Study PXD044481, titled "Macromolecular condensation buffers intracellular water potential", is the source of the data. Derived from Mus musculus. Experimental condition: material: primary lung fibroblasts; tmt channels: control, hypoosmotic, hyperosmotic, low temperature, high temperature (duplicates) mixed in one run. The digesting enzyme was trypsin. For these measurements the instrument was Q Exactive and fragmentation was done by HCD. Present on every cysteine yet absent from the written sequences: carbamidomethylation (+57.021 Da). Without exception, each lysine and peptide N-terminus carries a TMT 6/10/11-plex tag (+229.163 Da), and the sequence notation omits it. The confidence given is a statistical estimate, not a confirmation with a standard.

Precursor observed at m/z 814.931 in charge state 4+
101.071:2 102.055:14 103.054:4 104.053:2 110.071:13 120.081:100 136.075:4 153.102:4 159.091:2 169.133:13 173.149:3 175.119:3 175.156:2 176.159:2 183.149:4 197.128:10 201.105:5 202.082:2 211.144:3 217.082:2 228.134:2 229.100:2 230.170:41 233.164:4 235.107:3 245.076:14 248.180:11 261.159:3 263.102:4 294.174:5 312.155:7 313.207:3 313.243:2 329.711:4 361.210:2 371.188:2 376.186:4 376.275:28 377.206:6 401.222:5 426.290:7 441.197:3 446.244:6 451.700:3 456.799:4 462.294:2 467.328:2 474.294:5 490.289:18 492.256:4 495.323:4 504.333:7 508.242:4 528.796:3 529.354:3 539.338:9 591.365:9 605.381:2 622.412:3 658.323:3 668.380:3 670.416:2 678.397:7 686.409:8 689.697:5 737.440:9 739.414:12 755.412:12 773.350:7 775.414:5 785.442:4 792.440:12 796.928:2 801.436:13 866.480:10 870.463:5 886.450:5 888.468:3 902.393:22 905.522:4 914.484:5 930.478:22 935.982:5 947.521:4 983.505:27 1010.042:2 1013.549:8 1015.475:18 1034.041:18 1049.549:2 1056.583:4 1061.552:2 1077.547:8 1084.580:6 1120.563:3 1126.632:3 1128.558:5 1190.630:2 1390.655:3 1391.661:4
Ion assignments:
| m/z | ion |
|---|---|
| 102.055 | E immonium |
| 104.053 | M immonium |
| 110.071 | H immonium |
| 120.081 | F immonium |
| 136.075 | Y immonium |
| 169.133 | internal PV-CO |
| 183.149 | internal LP-CO |
| 197.128 | internal PV |
| 201.105 | internal PM-CO |
| 211.144 | internal LP |
| 217.082 | internal SE |
| 229.100 | internal PM |
| 230.170 | cleaved tag |
| 233.164 | internal FL-CO |
| 235.107 | internal FD-CO |
| 245.076 | internal DE |
| 261.159 | internal FL |
| 263.102 | internal FD |
| 312.155 | internal PVD |
| 376.275 | y1 |
| 377.206 | b1 |
| 426.290 | b2-CH4SO |
| 441.197 | internal PVDE |
| 462.294 | a2 |
| 467.328 | internal KH-CO |
| 490.289 | b2 |
| 492.256 | y6(2+) |
| 495.323 | internal KH |
| 539.338 | y2 |
| 622.412 | b4-CH4SO |
| 668.380 | y3 |
| 686.409 | b4 |
| 689.697 | y13(3+) |
| 737.440 | b5-CH4SO |
| 739.414 | y8(2+) |
| 755.412 | y4 |
| 796.928 | y9(2+) |
| 801.436 | b5 |
| 866.480 | b6-CH4SO |
| 870.463 | y10(2+) |
| 886.450 | y5 |
| 930.478 | b6 |
| 935.982 | y11(2+) |
| 947.521 | internal PVMFDK |
| 983.505 | y6 |
| 1013.549 | b7-CH4SO |
| 1034.041 | y13(2+) |
| 1049.549 | a7 |
| 1077.547 | b7 |
| 1120.563 | y7 |
| 1126.632 | b8-CH4SO |
| 1190.630 | b8 |
Plausible peptides: {"M[Oxidation]LPVDEFLPVMFDKHPMSEYK": "99%"}
Mods: oxidation on M1 | Chemical formula: C142[13C]12H237N28[15N]3O39S3 | Calculated mass: 3255.6991 Da | Matched intensity: 69% | Backbone bonds with an ion: 18 of 20 | Source protein: Procollagen galactosyltransferase 1 (Colgalt1, Q8K297) | Species: Mus musculus | Order not fixed by the main ion series: P3-V4, P9-V10